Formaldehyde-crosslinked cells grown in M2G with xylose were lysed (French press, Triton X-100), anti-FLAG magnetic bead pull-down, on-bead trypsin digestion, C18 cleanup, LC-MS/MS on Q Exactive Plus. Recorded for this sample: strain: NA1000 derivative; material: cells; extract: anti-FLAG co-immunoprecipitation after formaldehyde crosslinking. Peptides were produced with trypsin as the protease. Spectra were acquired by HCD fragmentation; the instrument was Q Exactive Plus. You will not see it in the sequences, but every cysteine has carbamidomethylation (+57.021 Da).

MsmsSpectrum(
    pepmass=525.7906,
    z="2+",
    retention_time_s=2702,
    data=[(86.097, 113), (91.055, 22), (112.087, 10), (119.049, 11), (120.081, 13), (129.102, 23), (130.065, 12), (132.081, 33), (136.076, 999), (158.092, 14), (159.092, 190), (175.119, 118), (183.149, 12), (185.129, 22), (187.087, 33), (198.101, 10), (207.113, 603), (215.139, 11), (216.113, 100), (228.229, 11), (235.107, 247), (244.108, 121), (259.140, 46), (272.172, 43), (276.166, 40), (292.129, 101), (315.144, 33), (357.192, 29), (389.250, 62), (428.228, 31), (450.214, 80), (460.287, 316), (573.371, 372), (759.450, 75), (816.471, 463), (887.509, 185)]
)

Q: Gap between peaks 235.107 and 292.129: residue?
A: The observed gap, 57.022, agrees with the residue mass of glycine (G), 57.021.

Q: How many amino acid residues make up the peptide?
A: It has 9 residues.

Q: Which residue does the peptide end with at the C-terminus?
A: The residue is arginine (R).

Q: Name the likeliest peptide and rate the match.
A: YAGWIALTR
Est. probability: 0.99
Competing matches: none found

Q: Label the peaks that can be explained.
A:
m/z 175.119: y1 +R
m/z 276.166: y2 +T
m/z 389.250: y3 +L
m/z 460.287: y4 +A
m/z 573.371: y5 +I
m/z 759.450: y6 +W
m/z 816.471: y7 +G
m/z 887.509: y8 +A
m/z 235.107: b2 +YA
m/z 292.129: b3 +G
m/z 158.092: y1-NH3
m/z 259.140: y2-NH3
m/z 207.113: a2
m/z 185.129: internal-IA
m/z 215.139: internal-LT
m/z 216.113: internal-GW-CO
m/z 244.108: internal-GW
m/z 315.144: internal-AGW
m/z 357.192: internal-GWI
m/z 428.228: internal-AGWI
m/z 86.097: L/I immonium
m/z 112.087: R-NH3 immonium
m/z 136.076: Y immonium
m/z 159.092: W immonium